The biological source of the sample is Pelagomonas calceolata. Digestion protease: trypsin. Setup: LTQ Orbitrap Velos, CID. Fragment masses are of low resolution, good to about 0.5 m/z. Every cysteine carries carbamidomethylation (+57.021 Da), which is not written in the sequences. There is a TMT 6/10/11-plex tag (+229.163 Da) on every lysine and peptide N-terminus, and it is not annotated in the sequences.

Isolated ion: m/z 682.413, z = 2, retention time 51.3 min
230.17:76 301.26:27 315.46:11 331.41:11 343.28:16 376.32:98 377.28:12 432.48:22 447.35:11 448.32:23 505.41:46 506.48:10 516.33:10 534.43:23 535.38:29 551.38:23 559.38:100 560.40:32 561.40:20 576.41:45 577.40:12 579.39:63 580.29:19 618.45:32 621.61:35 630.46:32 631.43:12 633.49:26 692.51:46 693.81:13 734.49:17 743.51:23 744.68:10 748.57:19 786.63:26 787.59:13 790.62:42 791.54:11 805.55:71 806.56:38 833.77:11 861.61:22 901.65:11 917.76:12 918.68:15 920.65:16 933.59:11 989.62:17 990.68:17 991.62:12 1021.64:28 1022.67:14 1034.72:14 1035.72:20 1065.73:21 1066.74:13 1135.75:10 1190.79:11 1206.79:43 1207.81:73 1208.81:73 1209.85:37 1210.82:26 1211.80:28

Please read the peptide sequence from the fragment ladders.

At charge 2+, a precursor m/z of 682.413 gives a neutral mass of 1362.811 Da.

Series: y; read from: C-terminus; start: water plus a proton (19.018):
y1 376.32: +357.30 = K(+229.16)
y3 534.43: +158.11 = possibly A + S, or G + T (order not shown)
y4 621.61: +87.18 = S
y5 734.49: +112.88 = L/I
y6 805.55: +71.06 = A
y7 920.65: +115.10 = D
y8 1021.64: +100.99 = T
Delta mass, final y ion to intact peptide (MH+): 342.18 = L/I with the terminal +229.16

b-ion series, N-terminus onward, starting at 1.007 (a proton):
b1 343.28: +342.27 = L/I with the terminal +229.16
b3 559.38: +216.10 = possibly D + T, or E + S (order not shown)
b4 630.46: +71.08 = A
b5 743.51: +113.05 = L/I

Result: LTDALS[gap 158.11]K, incomplete where a mass is shown. Any L could be I.

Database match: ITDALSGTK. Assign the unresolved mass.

158.11 = GT (calculated 158.069)
Its calculated mass is 1362.812 Da, and the precursor gives 1362.811.

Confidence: 99%
Identified fragments: 315.46 = a1 | 343.28 = b1 | 376.32 = y1 | 377.28 = y1 13C | 534.43 = y3 | 559.38 = b3 | 560.40 = b3 13C | 621.61 = y4 | 630.46 = b4 | 631.43 = b4 13C | 734.49 = y5 | 743.51 = b5 | 744.68 = b5 13C | 805.55 = y6 | 806.56 = y6 13C | 920.65 = y7 | 1021.64 = y8 | 1022.67 = y8 13C